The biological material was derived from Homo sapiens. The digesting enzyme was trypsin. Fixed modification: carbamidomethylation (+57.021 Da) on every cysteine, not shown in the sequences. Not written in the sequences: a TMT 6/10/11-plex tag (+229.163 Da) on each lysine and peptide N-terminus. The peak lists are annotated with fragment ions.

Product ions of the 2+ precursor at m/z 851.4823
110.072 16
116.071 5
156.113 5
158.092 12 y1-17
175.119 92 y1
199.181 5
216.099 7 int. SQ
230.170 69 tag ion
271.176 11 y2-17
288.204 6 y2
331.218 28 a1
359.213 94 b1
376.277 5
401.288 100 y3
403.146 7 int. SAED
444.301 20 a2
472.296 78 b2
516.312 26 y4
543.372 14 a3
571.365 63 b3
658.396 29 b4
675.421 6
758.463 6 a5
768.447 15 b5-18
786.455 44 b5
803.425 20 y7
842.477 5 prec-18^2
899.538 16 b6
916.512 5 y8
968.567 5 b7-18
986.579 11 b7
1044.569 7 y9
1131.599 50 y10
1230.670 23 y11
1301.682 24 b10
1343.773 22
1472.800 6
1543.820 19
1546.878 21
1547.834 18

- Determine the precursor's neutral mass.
  With 1.00728 as the proton mass, (m/z − 1.00728) × 2 = 1700.950 Da.

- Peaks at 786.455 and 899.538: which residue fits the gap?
  Gap 113.083: leucine or isoleucine (L/I), residue mass 113.084.

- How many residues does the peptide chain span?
  Number of residues: 13.

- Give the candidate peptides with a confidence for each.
  ELVSQISAEDLLR
Confidence in the match: near certain
Close rivals: none in contention

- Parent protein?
  Ephrin type-B receptor 4 (EPHB4, P54760), residues 937 to 949.

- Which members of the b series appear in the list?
  b1, b2, b3, b4, b5, b6, b7 and b10.

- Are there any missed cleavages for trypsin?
  Missed cleavages: none.

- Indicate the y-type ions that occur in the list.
  y1, y2, y3, y4, y7, y8, y9, y10 and y11.